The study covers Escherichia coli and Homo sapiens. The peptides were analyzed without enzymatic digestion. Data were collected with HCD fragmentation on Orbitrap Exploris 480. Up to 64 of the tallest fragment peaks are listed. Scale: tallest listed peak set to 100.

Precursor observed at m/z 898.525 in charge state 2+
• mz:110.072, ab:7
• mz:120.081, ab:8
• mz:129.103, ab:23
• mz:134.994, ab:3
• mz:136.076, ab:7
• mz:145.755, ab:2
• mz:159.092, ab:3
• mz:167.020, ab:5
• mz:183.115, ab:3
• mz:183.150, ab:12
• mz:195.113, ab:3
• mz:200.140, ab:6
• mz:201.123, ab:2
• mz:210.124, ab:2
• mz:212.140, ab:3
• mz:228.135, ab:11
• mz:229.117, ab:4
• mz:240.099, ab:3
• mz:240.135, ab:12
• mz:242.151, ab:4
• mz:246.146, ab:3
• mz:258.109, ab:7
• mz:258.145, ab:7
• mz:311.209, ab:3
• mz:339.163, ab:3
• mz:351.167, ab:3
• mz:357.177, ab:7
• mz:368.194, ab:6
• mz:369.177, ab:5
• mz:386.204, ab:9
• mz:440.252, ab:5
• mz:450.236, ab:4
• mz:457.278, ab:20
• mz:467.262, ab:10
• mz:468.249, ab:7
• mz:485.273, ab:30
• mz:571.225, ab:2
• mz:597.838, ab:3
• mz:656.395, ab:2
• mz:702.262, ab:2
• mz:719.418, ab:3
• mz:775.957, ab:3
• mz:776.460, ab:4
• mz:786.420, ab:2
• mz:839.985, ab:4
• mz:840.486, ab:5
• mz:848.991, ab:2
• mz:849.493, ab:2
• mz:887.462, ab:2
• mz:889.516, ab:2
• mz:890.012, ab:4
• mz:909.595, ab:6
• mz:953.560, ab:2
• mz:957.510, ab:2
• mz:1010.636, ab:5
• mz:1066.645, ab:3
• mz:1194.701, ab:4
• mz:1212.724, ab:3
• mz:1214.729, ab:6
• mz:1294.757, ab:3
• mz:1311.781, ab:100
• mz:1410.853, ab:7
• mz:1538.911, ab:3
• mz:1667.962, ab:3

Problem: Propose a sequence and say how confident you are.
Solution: KEQVPGFTPRLAILQV 0.99

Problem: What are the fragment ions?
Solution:
- 120.081: Imm-F
- 228.135: y2-H2O
- 229.117: y2-NH3
- 240.099: int EQ-H2O
- 240.135: b2-H2O
- 242.151: int LQ
- 246.146: y2
- 258.109: int EQ
- 258.145: b2
- 357.177: int EQV
- 368.194: b3-H2O
- 369.177: b3-NH3
- 386.204: b3
- 457.278: a4
- 467.262: b4-H2O
- 468.249: b4-NH3
- 485.273: b4
- 656.395: y12++
- 719.418: b13++
- 775.957: b14++
- 776.460: b14++ isotope
- 786.420: b7
- 839.985: b15++
- 840.486: b15++ isotope
- 887.462: b8
- 889.516: parent-H2O++
- 890.012: parent-NH3++
- 909.595: y8
- 1010.636: y9
- 1214.729: y11
- 1294.757: y12-NH3
- 1311.781: y12
- 1410.853: y13
- 1538.911: y14
- 1667.962: y15

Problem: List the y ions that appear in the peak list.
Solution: y2, y8, y9, y11, y12, y13, y14 and y15.

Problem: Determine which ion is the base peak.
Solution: For m/z 1311.781, the assignment is y12: the last 12 residues (PGFTPRLAILQV), charge 1+.

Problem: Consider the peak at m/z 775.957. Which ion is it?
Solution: The identity of the m/z 775.957 peak is b14++: the first 14 residues (KEQVPGFTPRLAIL), charge 2+.